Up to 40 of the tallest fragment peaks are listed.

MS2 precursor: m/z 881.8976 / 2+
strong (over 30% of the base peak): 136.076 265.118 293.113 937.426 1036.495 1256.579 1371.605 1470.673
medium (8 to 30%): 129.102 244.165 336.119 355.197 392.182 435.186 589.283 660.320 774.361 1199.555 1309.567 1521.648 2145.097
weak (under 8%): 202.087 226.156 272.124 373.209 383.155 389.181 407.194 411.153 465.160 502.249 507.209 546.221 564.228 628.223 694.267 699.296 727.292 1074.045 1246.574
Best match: YEVDGYVYNASEEPK (98%)
PTMs: none
Precursor error: +4.1 ppm
Bond coverage: 12 of 14
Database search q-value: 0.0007
Protein: Oxysterol-binding protein-related protein 3B (ORP3B, Q9SR33)
Position in protein: 276-290
Species: Arabidopsis thaliana
Residues the ladder does not order: Y1-E2, P14-K15
Matched peaks:
129.102 → y1-H2O
136.076 → imm Y
226.156 → y2-H2O
244.165 → y2
265.118 → a2
272.124 → VDG internal
293.113 → b2
336.119 → DGY internal
355.197 → y3-H2O
373.209 → y3
392.182 → b3
435.186 → VDGY internal
502.249 → y4
507.209 → b4
546.221 → b5-H2O
564.228 → b5
589.283 → y5
660.320 → y6
699.296 → a6
727.292 → b6
774.361 → y7
937.426 → y8
1036.495 → y9
1199.555 → y10
1256.579 → y11
1371.605 → y12
1470.673 → y13

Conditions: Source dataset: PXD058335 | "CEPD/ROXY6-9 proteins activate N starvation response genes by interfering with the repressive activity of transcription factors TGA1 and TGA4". Biological source: Arabidopsis thaliana. Roots labeled with 150 µM biotin for 1 h; streptavidin bead enrichment of biotinylated proteins, SDS-PAGE in-gel trypsin digest, C18 StageTip cleanup; nanoLC-MS/MS on Q Exactive HF, DDA top10 HCD. Sample conditions: strain: Col-0; material: root; treatment: biotin 150 µM, 1 h; extract: streptavidin pull-down of biotinylated proteins. Protease: trypsin. Analysis was carried out on Q Exactive HF. Fragment peaks have been charge-reduced to 1+ wherever their charge could be determined.